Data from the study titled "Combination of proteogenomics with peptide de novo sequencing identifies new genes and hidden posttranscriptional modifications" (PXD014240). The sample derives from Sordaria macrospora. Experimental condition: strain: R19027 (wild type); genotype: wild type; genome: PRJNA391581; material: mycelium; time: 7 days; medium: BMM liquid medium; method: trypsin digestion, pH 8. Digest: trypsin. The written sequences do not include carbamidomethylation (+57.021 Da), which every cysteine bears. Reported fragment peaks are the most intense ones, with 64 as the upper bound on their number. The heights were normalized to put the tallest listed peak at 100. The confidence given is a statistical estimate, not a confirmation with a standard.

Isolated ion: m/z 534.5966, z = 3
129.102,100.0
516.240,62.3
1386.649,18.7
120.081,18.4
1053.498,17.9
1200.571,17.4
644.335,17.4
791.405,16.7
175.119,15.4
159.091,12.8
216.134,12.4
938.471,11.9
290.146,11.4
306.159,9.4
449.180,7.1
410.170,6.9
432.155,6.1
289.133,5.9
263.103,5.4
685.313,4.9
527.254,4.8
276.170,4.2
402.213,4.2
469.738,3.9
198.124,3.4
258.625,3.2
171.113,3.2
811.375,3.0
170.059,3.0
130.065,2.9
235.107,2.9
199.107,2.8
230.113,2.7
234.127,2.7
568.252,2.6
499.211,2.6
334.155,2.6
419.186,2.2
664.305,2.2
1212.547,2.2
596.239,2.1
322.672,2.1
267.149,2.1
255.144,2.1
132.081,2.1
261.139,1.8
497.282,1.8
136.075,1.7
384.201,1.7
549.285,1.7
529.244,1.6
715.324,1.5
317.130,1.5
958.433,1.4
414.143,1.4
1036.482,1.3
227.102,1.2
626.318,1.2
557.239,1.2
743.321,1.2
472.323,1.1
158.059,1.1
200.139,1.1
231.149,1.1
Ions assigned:
- 120.081: F immonium
- 159.091: W immonium
- 175.119: y1+
- 198.124: b2-H2O+
- 199.107: b2-NH3+
- 216.134: b2+
- 227.102: int. PE
- 235.107: int. FD-CO
- 258.625: y4++
- 263.103: int. FD
- 276.170: int. FK
- 290.146: y2+
- 306.159: int. WF-CO
- 322.672: y5++
- 334.155: int. WF
- 384.201: b3-H2O+
- 402.213: b3+
- 410.170: int. FDF
- 419.186: y3+
- 449.180: int. WFD
- 469.738: y7++
- 499.211: y4-NH3+
- 516.240: y4+
- 527.254: y8++
- 549.285: b4+
- 557.239: int. FDFF
- 626.318: y5-H2O+
- 644.335: y5+
- 664.305: b5+
- 685.313: y10-NH3++
- 791.405: y6+
- 811.375: b6+
- 938.471: y7+
- 958.433: b7+
- 1036.482: y8-NH3+
- 1053.498: y8+
- 1200.571: y9+
- 1386.649: y10+
Interpretation: SKWFDFFKPEDR
Certainty: 99%
Also possible: nothing close
PTMs: none; Molecular formula: C77H104N18O20; Precursor mass error: +0.3 ppm; Matched intensity: 67%; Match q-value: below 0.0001; Species: Sordaria macrospora; Observed mass: 1600.768 Da; Residues the ladder does not order: S1-K2